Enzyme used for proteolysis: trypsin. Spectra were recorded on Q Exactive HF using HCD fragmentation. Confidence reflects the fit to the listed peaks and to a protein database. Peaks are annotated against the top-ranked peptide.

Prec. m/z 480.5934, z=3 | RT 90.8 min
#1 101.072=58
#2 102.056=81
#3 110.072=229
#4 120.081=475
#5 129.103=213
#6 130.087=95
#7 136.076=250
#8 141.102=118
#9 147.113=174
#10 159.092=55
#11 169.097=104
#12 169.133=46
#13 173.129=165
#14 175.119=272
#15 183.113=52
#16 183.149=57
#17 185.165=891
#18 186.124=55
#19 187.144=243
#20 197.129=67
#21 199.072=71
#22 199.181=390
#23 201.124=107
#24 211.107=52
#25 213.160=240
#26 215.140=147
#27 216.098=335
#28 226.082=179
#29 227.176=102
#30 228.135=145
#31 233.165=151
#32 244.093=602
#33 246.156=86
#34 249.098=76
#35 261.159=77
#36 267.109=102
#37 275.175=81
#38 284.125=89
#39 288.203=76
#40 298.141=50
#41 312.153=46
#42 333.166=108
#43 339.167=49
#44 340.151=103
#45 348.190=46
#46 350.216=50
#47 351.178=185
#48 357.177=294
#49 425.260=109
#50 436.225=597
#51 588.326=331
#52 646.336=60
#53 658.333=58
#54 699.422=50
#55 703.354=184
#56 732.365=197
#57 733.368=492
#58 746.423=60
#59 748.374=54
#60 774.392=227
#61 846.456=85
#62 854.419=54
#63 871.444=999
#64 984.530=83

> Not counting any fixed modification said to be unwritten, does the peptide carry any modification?
The answer is no.

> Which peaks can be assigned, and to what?
175.119 y1
288.203 y2
425.260 y3
588.326 y4
703.354 y5
774.392 y6
871.444 y7
436.225 y7^2+
984.530 y8
213.160 b2
854.419 y7-NH3
185.165 a2
284.125 int. PAD
339.167 int. LNE-H2O
357.177 int. LNE
102.056 immonium E
110.072 immonium H
136.076 immonium Y

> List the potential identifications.
- VLNELPADYHLR (confident)

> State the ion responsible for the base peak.
The ion y7 gives the peak at m/z 871.444; it corresponds to the last 7 residues (PADYHLR), charge 1+.

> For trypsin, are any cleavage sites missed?
No missed sites.

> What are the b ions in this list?
b2.